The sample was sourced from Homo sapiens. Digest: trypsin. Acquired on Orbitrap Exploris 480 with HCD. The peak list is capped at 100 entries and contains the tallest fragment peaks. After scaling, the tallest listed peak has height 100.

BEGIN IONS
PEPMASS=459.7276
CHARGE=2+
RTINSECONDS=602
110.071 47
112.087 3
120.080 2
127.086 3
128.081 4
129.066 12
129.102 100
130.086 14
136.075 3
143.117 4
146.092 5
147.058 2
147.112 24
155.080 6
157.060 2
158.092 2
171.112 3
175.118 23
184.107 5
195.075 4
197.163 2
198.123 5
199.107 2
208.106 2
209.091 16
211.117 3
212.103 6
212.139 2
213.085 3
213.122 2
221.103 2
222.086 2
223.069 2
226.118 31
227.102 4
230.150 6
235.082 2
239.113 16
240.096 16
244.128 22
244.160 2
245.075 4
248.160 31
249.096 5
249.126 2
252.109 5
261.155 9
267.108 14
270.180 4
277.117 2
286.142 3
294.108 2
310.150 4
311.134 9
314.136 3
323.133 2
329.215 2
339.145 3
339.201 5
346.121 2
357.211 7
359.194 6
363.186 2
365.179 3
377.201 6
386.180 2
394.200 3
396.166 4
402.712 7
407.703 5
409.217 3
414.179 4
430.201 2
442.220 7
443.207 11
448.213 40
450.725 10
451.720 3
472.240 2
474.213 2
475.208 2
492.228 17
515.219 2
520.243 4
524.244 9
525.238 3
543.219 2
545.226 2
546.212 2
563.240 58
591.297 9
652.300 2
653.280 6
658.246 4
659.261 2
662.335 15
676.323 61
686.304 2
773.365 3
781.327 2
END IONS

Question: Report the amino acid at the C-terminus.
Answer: It is lysine (K).

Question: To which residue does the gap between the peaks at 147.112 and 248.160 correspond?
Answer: It works out to 101.048, which fits threonine (T) (residue mass 101.048).

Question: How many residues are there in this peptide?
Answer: Residues: 8.

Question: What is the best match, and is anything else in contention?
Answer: QQAVDETK (0.99)

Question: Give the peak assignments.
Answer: y(1) +K at 147.112; y(2) +T at 248.160; y(3) +E at 377.201; y(4) +D at 492.228; y(5) +V at 591.297; y(6) +A at 662.335; y(1)-H2O at 129.102; y(1)-NH3 at 130.086; y(2)-H2O at 230.150; y(3)-H2O at 359.194; y(4)-H2O at 474.213; y(7)-NH3 at 773.365; b(2)-H2O at 239.113; b(2)-NH3 at 240.096; b(3)-H2O at 310.150; b(3)-NH3 at 311.134; b(4)-H2O at 409.217; b(5)-H2O at 524.244; b(6)-H2O at 653.280; prec-H2O^2 at 450.725; int DET at 346.121

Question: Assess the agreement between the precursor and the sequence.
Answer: Since the calculated m/z is 459.7300, the error works out to -5.2 ppm.

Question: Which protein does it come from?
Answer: MYND-type zinc finger-containing chromatin reader ZMYND8 (ZMYND8, Q9ULU4), residues 1016 to 1023.